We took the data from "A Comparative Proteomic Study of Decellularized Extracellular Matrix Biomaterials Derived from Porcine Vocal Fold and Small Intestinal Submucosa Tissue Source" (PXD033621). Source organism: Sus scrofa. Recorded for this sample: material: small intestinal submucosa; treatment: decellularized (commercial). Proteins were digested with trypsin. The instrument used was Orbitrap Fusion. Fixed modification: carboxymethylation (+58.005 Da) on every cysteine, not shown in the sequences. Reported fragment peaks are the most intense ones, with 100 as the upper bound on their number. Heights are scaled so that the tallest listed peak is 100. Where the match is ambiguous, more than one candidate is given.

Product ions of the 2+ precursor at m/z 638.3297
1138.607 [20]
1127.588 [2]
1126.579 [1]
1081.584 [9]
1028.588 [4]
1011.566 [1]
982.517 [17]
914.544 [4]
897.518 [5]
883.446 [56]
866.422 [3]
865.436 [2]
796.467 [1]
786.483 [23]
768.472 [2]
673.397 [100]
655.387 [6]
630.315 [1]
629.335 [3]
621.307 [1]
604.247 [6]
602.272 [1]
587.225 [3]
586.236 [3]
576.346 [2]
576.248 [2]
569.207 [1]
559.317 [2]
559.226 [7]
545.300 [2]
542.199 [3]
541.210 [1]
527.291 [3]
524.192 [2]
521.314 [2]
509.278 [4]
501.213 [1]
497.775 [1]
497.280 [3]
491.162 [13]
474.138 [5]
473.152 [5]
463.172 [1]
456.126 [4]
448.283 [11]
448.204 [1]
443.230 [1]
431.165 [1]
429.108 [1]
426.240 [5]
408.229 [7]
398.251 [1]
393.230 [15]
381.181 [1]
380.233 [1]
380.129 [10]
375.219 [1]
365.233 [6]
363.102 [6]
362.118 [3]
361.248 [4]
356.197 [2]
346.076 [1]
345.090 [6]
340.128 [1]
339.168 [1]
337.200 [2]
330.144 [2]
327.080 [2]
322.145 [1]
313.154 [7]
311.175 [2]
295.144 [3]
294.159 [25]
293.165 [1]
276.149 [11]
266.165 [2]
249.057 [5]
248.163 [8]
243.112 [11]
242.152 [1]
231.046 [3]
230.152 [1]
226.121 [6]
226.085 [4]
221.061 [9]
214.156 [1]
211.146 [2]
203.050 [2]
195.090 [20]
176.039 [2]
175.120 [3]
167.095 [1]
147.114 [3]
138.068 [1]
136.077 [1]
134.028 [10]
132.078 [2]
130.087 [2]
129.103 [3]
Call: HGVVPLATYM(diox)R - 0.90
Molecular formula: C56H90N16O16S
Error: +0.6 ppm
Cleavages seen: 7 of 10
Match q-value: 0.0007
Precursor neutral mass: 1274.645 Da
What each peak is: 136.08 imm Y; 167.10 a2+; 175.12 y1+; 195.09 b2+; 266.17 a3+; 276.15 b3-H2O+; 294.16 b3+; 365.23 a4+; 375.22 b4-H2O+; 393.23 b4+; 501.21 y3+; 602.27 y4+; 629.34 precursor-H2O++; 865.44 y7-H2O+; 866.42 y7-NH3+; 883.45 y7+; 982.52 y8+; 1081.58 y9+; 1138.61 y10+